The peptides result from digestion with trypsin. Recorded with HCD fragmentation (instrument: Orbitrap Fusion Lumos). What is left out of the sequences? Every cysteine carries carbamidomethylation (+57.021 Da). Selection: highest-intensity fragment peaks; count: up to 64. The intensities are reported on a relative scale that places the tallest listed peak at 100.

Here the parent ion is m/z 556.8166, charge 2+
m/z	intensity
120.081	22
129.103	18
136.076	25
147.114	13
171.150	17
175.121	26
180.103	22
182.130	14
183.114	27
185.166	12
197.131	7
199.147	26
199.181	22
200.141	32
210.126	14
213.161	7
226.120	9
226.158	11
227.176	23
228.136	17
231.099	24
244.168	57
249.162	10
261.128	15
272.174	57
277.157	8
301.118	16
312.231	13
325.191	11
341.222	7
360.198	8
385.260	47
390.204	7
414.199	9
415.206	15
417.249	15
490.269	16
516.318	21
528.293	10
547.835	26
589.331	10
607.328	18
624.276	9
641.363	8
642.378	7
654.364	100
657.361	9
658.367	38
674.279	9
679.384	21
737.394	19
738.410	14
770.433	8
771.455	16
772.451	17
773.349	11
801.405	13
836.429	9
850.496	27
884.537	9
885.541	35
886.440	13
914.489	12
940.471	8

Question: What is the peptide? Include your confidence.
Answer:
  VVLM[Oxidation]PGDPLR [0.98]

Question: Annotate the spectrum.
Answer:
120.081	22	?
129.103	18	?
136.076	25	?
147.114	13	?
171.150	17	a2
175.121	26	y1
180.103	22	?
182.130	14	?
183.114	27	?
185.166	12	?
197.131	7	?
199.147	26	b2
199.181	22	?
200.141	32	?
210.126	14	?
213.161	7	?
226.120	9	?
226.158	11	?
227.176	23	?
228.136	17	?
231.099	24	?
244.168	57	?
249.162	10	?
261.128	15	?
272.174	57	?
277.157	8	?
301.118	16	?
312.231	13	b3
325.191	11	?
341.222	7	?
360.198	8	int(VLM[Oxidation])
385.260	47	y3
390.204	7	?
414.199	9	?
415.206	15	int(LM[Oxidation]PG)
417.249	15	?
490.269	16	?
516.318	21	?
528.293	10	?
547.835	26	?
589.331	10	?
607.328	18	?
624.276	9	?
641.363	8	?
642.378	7	?
654.364	100	y6
657.361	9	?
658.367	38	?
674.279	9	?
679.384	21	?
737.394	19	?
738.410	14	?
770.433	8	?
771.455	16	?
772.451	17	?
773.349	11	?
801.405	13	y7
836.429	9	?
850.496	27	?
884.537	9	?
885.541	35	?
886.440	13	?
914.489	12	y8
940.471	8	?

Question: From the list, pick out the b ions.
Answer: b2 and b3.

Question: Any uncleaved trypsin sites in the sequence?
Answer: No site was missed.

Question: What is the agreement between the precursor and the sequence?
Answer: The calculated value is m/z 556.8103, and the resulting error is +11.4 ppm.